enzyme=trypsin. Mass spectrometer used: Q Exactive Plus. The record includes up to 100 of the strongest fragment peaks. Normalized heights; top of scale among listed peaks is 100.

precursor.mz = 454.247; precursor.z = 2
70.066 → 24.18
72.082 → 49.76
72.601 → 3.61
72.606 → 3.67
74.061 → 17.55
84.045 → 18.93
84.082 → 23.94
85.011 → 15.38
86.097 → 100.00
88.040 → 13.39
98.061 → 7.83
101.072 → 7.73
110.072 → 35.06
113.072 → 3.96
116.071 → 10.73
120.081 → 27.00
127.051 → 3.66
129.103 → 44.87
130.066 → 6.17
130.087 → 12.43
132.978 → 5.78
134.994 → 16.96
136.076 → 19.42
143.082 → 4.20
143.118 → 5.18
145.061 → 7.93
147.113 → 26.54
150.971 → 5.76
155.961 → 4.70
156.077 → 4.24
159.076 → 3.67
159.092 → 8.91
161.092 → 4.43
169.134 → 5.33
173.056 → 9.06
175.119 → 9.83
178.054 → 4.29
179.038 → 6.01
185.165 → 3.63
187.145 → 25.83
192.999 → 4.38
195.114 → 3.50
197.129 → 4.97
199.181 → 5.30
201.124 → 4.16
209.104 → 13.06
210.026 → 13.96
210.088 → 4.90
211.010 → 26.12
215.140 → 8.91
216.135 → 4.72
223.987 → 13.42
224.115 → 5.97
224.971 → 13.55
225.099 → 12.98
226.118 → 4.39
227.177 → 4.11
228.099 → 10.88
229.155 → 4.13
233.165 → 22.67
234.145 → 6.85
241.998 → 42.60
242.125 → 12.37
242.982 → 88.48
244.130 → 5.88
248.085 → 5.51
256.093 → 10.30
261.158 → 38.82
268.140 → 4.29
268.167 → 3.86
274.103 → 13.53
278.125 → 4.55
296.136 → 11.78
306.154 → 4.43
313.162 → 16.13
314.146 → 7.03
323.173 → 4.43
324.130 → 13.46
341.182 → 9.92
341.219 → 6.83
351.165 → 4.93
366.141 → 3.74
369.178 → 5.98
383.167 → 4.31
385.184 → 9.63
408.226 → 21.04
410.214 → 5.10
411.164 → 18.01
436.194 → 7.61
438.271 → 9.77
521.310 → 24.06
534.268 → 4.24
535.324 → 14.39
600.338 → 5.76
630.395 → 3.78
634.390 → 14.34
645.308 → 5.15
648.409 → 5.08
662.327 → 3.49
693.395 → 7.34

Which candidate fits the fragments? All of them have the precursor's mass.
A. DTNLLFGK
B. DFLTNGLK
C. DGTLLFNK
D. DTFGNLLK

Candidate C.

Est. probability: 0.99
Annotated peaks: y1 (147.113), y2 (261.158), y3 (408.226), y4 (521.310), y5 (634.390), b2 (173.056), b3 (274.103), y1-H2O (129.103), y1-NH3 (130.087), y2-NH3 (244.130), b3-H2O (256.093), b4-H2O (369.178), a1 (88.040), a2 (145.061), imm. T (74.061), imm. K-NH3 (84.082), imm. L/I (86.097), imm. F (120.081)
Probable second peptide in the scan: IFLPPPPK, 2+, precursor 454.78. Ions: y3 (341.219), y4 (438.271), y5 (535.324), y6 (648.409)